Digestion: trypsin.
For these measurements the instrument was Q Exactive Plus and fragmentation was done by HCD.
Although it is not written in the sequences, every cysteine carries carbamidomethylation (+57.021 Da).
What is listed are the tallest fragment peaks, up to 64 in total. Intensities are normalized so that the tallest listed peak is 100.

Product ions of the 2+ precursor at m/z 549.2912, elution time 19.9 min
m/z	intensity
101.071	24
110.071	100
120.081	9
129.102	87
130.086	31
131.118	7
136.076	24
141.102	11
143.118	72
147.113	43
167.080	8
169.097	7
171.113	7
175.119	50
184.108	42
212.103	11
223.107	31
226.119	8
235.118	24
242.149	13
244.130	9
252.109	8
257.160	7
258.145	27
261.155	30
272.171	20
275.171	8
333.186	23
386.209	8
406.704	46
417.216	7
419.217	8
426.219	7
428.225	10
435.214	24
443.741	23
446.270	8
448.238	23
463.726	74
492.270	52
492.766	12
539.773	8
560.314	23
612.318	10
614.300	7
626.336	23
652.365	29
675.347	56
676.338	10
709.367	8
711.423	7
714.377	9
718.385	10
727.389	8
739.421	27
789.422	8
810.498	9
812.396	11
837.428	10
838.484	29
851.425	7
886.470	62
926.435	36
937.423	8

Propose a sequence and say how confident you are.
NPPHTYIQK
Posterior probability: 99%

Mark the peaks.
101.071 = immonium Q; 110.071 = immonium H; 129.102 = y1-H2O; 130.086 = y1-NH3; 136.076 = immonium Y; 147.113 = y1; 184.108 = a2; 212.103 = b2; 257.160 = y2-H2O; 258.145 = y2-NH3; 275.171 = y2; 386.209 = y6-H2O^2+; 443.741 = y7^2+; 492.270 = y8^2+; 652.365 = y5; 709.367 = int. PPHTYI; 789.422 = y6; 886.470 = y7

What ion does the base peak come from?
The ion immonium H gives the peak at m/z 110.071; it corresponds to the immonium ion of histidine.

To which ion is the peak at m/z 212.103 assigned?
m/z 212.103 is identified as b2, representing the first 2 residues (NP), charge 1+.

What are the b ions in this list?
b2.